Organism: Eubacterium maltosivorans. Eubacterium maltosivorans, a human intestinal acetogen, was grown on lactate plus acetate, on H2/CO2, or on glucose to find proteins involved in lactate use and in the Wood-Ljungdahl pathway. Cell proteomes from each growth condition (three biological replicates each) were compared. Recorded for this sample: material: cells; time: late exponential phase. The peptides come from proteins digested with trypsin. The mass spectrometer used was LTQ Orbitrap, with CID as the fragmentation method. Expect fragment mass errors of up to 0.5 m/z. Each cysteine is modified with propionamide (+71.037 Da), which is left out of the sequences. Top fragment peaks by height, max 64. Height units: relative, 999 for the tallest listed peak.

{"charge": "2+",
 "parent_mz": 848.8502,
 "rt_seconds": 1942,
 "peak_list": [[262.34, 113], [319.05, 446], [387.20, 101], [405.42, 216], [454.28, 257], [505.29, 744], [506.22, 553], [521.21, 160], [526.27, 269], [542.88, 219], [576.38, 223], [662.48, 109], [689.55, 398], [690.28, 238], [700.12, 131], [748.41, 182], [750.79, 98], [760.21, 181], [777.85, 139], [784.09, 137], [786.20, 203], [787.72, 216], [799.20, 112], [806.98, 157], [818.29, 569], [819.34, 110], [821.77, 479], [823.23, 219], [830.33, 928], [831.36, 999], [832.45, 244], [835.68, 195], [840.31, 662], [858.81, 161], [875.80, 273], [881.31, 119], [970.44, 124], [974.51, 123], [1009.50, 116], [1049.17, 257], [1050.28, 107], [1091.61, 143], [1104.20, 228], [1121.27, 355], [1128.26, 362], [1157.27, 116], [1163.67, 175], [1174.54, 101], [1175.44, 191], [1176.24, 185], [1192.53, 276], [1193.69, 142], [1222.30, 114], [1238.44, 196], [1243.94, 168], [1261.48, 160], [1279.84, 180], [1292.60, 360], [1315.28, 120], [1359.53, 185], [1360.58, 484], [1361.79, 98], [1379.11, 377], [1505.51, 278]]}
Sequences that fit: {"CDDENCGELASVGSR": "near certain, 99%"}
Modifications: only the fixed ones | Formula: C64H105N21O29S2 | Calculated monoisotopic mass: 1695.6828 Da | Explained intensity: 35% | Bonds covered: 7 of 14 | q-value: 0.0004 | From protein: Isoleucine--tRNA ligase (ileS, A0A4P9CAJ8) | Taxon: Eubacterium maltosivorans | Neutral mass: 1695.686 Da
Ion assignments:
319.05 → y3
505.29 → y5
576.38 → y6
689.55 → y7
818.29 → y8
1163.67 → y11
1292.60 → y12
1121.27 → b9
1192.53 → b10
387.20 → b3-H2O
1174.54 → b10-H2O
1175.44 → b10-NH3
1261.48 → b11-H2O
1360.58 → b12-H2O
1505.51 → b14-NH3 or y14-NH3
840.31 → p-H2O^2
819.34 → y8 M+1
1193.69 → b10 M+1